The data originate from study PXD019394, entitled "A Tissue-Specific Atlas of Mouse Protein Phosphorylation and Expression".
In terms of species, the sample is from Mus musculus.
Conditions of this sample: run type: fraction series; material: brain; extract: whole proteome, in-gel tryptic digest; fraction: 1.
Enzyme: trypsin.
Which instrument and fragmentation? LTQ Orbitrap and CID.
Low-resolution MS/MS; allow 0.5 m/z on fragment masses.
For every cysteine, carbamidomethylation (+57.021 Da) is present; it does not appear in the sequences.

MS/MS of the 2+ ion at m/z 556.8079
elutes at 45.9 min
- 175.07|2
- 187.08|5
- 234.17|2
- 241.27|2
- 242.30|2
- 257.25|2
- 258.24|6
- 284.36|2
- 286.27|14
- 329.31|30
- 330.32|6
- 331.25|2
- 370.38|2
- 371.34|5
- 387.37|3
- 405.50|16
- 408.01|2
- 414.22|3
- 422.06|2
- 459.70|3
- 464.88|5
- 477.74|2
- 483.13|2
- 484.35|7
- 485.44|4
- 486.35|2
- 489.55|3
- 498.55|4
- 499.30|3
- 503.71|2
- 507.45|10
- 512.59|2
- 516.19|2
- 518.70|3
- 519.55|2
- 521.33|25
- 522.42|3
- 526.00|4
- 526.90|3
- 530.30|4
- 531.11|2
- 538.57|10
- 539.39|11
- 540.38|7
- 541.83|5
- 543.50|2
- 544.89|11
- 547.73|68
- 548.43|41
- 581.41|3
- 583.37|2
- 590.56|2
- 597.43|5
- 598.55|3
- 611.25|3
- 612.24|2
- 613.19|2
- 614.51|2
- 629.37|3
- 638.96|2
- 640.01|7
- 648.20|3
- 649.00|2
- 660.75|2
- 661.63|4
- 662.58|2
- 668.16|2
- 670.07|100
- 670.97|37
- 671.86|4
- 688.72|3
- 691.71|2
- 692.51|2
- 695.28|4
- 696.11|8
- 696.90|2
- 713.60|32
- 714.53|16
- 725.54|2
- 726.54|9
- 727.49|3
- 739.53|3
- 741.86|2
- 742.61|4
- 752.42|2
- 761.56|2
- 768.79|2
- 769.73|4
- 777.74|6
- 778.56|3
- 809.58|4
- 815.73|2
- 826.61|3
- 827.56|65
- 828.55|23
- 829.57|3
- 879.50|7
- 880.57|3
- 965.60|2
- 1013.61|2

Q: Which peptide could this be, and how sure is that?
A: VWTELIHSK
Conf.: 99%

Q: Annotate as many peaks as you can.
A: 234.17 -> y2; 258.24 -> a2; 286.27 -> b2; 371.34 -> y3; 387.37 -> b3; 405.50 -> y7-H2O 2+; 484.35 -> y4; 507.45 -> y8 2+; 547.73 -> precursor-H2O 2+; 597.43 -> y5; 629.37 -> b5; 726.54 -> y6; 727.49 -> y6 isotope; 742.61 -> b6; 809.58 -> y7-H2O; 827.56 -> y7; 828.55 -> y7 isotope; 879.50 -> b7; 880.57 -> b7 isotope; 1013.61 -> y8